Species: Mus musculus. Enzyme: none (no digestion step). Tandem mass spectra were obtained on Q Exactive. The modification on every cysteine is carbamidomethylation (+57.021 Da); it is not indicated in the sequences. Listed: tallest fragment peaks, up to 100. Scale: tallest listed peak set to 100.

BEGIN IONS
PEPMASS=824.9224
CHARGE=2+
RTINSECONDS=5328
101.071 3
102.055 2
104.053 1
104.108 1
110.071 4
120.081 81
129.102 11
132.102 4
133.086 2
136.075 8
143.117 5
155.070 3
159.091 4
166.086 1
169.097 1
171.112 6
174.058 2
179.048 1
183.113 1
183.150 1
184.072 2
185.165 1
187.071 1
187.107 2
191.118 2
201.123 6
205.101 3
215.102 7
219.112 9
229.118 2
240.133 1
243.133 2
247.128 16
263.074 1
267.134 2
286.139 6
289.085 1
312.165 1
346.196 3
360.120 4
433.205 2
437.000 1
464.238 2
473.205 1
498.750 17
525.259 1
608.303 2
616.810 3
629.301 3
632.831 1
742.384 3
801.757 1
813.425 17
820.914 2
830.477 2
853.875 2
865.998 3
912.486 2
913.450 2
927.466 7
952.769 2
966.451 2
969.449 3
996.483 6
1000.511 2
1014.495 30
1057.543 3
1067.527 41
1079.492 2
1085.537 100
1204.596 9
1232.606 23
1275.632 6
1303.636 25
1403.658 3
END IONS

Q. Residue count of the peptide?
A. 15 residues long.

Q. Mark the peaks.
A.
132.10	y1+ +L
247.13	y2+ +D
346.20	y3+ +V
174.06	b1+ +[Acetyl]-M
289.09	b2+ +D
360.12	b3+ +A
473.21	b4+ +L
629.30	b5+ +R
742.38	b6+ +L
813.43	b7+ +A
927.47	b8+ +N
464.24	b8++
1014.50	b9+ +S
1085.54	b10+ +A
1232.61	b11+ +F
616.81	b11++
1303.64	b12+ +A
229.12	y2-H2O+
996.48	b9-H2O+
498.75	b9-H2O++
1067.53	b10-H2O+
1057.54	a10+
143.12	internal AV-CO
171.11	internal AV
187.07	internal DA
187.11	internal VD-CO
191.12	internal AF-CO
215.10	internal VD
219.11	internal AF
286.14	internal AVD
433.21	internal FAVD
104.05	Imm-M
120.08	Imm-F

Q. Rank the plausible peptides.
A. [Acetyl]-MDALRLANSAFAVDL
Chance of being right: 99%

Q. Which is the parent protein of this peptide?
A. Serpin B5 (Serpinb5, P70124), residues 1 to 15.

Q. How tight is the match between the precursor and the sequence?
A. Taking 824.9218 as the calculated m/z, the error equals +0.7 ppm.